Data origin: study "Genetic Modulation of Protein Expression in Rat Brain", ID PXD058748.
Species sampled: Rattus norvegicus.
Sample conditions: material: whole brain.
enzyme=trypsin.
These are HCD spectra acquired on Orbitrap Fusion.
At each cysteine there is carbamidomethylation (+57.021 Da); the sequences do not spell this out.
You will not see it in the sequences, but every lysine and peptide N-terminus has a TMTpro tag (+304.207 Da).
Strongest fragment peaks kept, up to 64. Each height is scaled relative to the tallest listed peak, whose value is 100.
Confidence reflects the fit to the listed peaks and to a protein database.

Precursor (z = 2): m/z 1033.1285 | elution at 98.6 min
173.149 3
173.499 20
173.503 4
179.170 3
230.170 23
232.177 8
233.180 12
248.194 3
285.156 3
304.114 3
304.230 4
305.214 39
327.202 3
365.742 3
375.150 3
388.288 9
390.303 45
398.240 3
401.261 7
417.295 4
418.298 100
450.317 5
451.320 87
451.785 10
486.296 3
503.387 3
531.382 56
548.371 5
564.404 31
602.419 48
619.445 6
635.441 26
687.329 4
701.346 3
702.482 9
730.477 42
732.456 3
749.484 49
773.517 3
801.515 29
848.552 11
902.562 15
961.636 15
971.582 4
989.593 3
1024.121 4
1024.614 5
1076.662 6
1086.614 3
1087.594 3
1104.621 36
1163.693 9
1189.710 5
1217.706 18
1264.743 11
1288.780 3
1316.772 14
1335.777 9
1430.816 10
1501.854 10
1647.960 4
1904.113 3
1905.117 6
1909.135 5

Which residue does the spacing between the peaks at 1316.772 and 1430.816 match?
The residue matching the gap of 114.044 is asparagine (N), residue mass 114.043.

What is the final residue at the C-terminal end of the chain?
That is lysine (K).

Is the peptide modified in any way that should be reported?
The answer is no.

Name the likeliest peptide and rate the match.
ILAQATSDLVNAIK, 99%

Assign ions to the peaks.
* 285.156 = internal VNA
* 304.114 = internal TSD
* 305.214 = cleaved tag
* 327.202 = internal LVN
* 375.150 = internal ATSD
* 390.303 = a1
* 398.240 = internal LVNA
* 418.298 = b1
* 451.320 = y1
* 503.387 = a2
* 531.382 = b2
* 564.404 = y2
* 602.419 = b3
* 635.441 = y3
* 702.482 = a4
* 730.477 = b4
* 732.456 = y4-NH3
* 749.484 = y4
* 773.517 = a5
* 801.515 = b5
* 848.552 = y5
* 902.562 = b6
* 961.636 = y6
* 971.582 = b7-H2O
* 989.593 = b7
* 1024.121 = precursor-H2O^2+
* 1024.614 = precursor-NH3^2+
* 1076.662 = y7
* 1086.614 = b8-H2O
* 1087.594 = b8-NH3
* 1104.621 = b8
* 1163.693 = y8
* 1189.710 = a9
* 1217.706 = b9
* 1264.743 = y9
* 1288.780 = a10
* 1316.772 = b10
* 1335.777 = y10
* 1430.816 = b11
* 1501.854 = b12
* 1647.960 = y13

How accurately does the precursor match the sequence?
Compared with the calculated m/z (1033.1293), the error amounts to -0.7 ppm.

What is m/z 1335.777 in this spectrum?
The m/z 1335.777 peak is y10, meaning the last 10 residues (ATSDLVNAIK), charge 1+.

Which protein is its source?
Talin 1 (Tln1, G3V852), residues 877 to 890 (not unique: other genes encoding it, 1).